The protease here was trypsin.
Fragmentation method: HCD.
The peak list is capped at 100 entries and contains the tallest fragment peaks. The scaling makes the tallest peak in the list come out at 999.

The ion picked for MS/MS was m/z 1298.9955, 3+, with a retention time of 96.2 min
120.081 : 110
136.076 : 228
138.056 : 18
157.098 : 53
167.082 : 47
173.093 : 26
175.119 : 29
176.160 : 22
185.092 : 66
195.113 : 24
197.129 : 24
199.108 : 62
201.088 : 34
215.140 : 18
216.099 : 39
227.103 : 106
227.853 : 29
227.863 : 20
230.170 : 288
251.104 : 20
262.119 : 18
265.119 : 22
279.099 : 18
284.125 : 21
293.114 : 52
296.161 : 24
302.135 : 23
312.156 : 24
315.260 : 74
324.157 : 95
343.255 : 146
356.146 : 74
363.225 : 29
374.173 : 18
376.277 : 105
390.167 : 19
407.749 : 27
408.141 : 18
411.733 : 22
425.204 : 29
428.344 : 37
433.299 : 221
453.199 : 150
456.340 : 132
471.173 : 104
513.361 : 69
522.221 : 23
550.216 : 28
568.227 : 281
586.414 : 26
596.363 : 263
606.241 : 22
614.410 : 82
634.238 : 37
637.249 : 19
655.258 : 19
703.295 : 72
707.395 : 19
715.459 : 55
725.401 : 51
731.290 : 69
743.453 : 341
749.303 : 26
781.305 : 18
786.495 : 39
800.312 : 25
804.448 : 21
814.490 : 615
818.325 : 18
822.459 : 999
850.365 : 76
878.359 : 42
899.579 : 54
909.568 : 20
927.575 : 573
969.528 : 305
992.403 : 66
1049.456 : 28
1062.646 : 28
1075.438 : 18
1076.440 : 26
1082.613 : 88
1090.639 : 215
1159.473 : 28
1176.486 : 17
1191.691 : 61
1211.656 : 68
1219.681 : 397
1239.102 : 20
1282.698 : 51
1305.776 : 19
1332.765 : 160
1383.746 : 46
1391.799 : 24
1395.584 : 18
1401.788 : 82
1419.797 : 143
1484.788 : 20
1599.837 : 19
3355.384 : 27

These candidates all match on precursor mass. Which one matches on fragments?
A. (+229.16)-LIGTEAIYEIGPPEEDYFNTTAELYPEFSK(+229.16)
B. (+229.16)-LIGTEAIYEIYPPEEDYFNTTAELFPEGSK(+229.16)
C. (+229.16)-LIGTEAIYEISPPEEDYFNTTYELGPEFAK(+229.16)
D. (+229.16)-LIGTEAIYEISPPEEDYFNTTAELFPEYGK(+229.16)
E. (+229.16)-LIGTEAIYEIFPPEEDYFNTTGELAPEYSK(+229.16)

The answer is D. Tally of matched b and y ions: 11 for A, 11 for B, 15 for C, 23 for D and 11 for E.

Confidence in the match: 0.99
Assigned peaks: 120.081: imm F; 136.076: imm Y; 157.098: SP-CO internal; 167.082: SP-H2O internal; 173.093: TA internal; 185.092: SP internal; 195.113: PP internal; 199.108: PE-CO internal; 201.088: EA internal; 216.099: NT internal; 227.103: PE internal; 230.170: tag ion; 251.104: DY-CO internal; 262.119: FN internal; 265.119: YE-CO internal; 279.099: DY internal; 284.125: TEA-H2O internal; 293.114: YE internal; 302.135: TEA internal; 315.260: a1; 324.157: PPE internal; 343.255: b1; 356.146: PEE internal; 374.173: FPE internal; 376.277: y1; 390.167: PEY internal; 408.141: EDY internal; 411.733: y5++; 428.344: a2; 433.299: y2; 453.199: PPEE internal; 456.340: b2; 471.173: PEED internal; 513.361: b3; 568.227: PPEED internal; 586.414: a4; 596.363: y3; 614.410: b4; 634.238: PEEDY internal; 707.395: y4-H2O; 715.459: a5; 725.401: y4; 731.290: PPEEDY internal; 743.453: b5; 781.305: PEEDYF internal; 786.495: a6; 804.448: y5-H2O; 814.490: b6; 822.459: y5; 899.579: a7; 909.568: b7-H2O; 927.575: b7; 969.528: y6; 1062.646: a8; 1082.613: y7; 1090.639: b8; 1191.691: a9; 1211.656: y8; 1219.681: b9; 1282.698: y9; 1332.765: b10; 1383.746: y10; 1391.799: a11; 1401.788: b11-H2O; 1419.797: b11; 1484.788: y11